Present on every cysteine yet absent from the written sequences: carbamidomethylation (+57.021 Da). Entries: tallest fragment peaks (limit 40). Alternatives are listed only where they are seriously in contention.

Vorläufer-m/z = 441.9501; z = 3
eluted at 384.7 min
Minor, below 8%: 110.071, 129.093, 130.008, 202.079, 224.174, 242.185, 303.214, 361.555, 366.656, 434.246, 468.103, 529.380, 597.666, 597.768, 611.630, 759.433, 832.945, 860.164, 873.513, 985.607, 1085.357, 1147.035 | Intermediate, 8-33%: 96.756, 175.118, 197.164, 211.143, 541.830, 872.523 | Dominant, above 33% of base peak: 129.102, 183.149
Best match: KLPLLDDILKR [near certain]
Mods: none
Chemical formula: C61H110N16O16
Calculated mass: 1322.8286 Da
Intensity explained: 27%
Bond coverage: 7 of 10
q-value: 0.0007
From protein: GP-PDE domain-containing protein (TRIADDRAFT_56748, B3RWH2)
Location: 147-157
Measured neutral mass: 1322.828 Da
Residues the ladder does not order: K1-L2
Fragment matches: 175.118: y1, 224.174: b2-H2O, 242.185: b2, 303.214: y2, 361.555: y9^3, 529.380: y4, 541.830: y9^2, 759.433: y6, 872.523: y7, 985.607: y8

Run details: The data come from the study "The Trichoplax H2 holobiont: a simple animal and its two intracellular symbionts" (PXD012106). The sample was taken from Trichoplax sp. H2. The sample: material: whole animals. The protein sample was treated with trypsin for digestion. Fragmentation by HCD; spectra measured on Q Exactive.